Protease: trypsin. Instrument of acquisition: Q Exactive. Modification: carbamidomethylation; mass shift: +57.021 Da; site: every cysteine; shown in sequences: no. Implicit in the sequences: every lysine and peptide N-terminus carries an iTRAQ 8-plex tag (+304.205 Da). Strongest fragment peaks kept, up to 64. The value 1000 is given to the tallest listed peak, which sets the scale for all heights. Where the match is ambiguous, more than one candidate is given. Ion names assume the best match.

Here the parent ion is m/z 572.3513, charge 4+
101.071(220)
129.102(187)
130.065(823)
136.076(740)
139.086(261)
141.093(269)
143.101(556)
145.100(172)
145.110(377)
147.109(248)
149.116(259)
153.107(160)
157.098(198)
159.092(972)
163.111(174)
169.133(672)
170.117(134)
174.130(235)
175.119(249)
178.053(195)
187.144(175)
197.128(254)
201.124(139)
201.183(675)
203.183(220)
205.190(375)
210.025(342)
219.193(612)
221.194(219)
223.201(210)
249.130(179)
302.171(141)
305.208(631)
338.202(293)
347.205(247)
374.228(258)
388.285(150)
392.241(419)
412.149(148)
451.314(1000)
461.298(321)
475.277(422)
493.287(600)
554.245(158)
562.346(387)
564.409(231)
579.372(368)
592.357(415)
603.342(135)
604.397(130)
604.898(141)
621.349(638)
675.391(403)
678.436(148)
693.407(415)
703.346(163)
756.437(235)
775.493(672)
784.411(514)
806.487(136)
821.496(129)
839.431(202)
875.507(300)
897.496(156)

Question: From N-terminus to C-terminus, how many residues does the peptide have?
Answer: The peptide is 12 residues long.

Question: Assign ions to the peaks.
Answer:
451.314	y1 +K
579.372	y2 +Q
678.436	y3 +V
775.493	y4 +P
604.397	y5++ +K
392.241	b1 +S
493.287	b2 +T
592.357	b3 +V
693.407	b4 +T
806.487	b5 +L
562.346	y2-NH3
475.277	b2-H2O
675.391	b4-H2O
875.507	b6-H2O
101.071	Imm-Q
159.092	Imm-W
305.208	cleaved tag
604.898	y5++ 13C

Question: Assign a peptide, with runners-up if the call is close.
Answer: STVTLSWKPVQK
How sure: 99%
Other candidates: none found

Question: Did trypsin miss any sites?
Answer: The peptide contains none.

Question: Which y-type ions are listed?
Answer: y1, y2, y3, y4 and y5.

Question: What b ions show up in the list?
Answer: b1, b2, b3, b4 and b5.